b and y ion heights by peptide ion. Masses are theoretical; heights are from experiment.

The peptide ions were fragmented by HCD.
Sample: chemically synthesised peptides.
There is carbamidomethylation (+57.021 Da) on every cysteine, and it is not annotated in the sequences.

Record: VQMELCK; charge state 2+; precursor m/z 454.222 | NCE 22
	(147.113,30) "y(1)"
	(228.134,400) "b(2)"
	(307.143,60) "y(2)"
	(359.175,20) "b(3)"
	(404.688,120) "y(6) 2+"
	(420.228,60) "y(3)"
	(549.270,110) "y(4)"
	(680.311,1000) "y(5)"
	(808.369,170) "y(6)"

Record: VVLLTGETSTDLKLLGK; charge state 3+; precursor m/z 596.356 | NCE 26
	(147.113,10) "y(1)"
	(199.144,400) "b(2)"
	(204.134,50) "y(2)"
	(312.228,160) "b(3)"
	(317.218,30) "y(3)"
	(425.312,30) "b(4)"
	(430.302,30) "y(4)"
	(526.360,10) "b(5)"
	(538.322,30) "y(10) 2+"
	(558.397,20) "y(5)"
	(602.843,30) "y(11) 2+"
	(631.354,220) "y(12) 2+"
	(671.481,20) "y(6)"
	(681.877,690) "y(13) 2+"
	(738.419,440) "y(14) 2+"
	(794.961,1000) "y(15) 2+"
	(844.496,80) "y(16) 2+"
	(887.556,30) "y(8)"
	(974.588,50) "y(9)"
	(1075.636,50) "y(10)"
	(1204.678,10) "y(11)"
	(1261.700,30) "y(12)"
	(1362.747,30) "y(13)"

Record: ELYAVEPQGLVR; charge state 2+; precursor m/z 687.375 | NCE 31
	(175.119,80) "y(1)"
	(243.134,330) "b(2)"
	(274.187,30) "y(2)"
	(335.206,80) "y(6) 2+"
	(406.197,150) "b(3)"
	(444.293,50) "y(4)"
	(477.234,110) "b(4)"
	(572.352,30) "y(5)"
	(576.303,30) "b(5)"
	(669.404,1000) "y(6)"
	(705.345,10) "b(6)"
	(798.447,670) "y(7)"
	(897.515,510) "y(8)"
	(968.552,420) "y(9)"
	(1131.616,220) "y(10)"

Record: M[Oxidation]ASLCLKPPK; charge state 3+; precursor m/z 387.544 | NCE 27
	(147.113,220) "y(1)"
	(171.113,30) "y(3) 2+"
	(219.080,90) "b(2)"
	(235.160,20) "y(4) 2+"
	(244.166,220) "y(2)"
	(291.702,30) "y(5) 2+"
	(306.112,20) "b(3)"
	(341.218,1000) "y(3)"
	(371.718,390) "y(6) 2+"
	(419.196,20) "b(4)"
	(428.260,160) "y(7) 2+"
	(459.233,10) "b(8) 2+"
	(469.313,150) "y(4)"
	(471.776,240) "y(8) 2+"
	(507.294,140) "y(9) 2+"
	(582.397,120) "y(5)"
	(742.428,200) "y(6)"
	(855.512,20) "y(7)"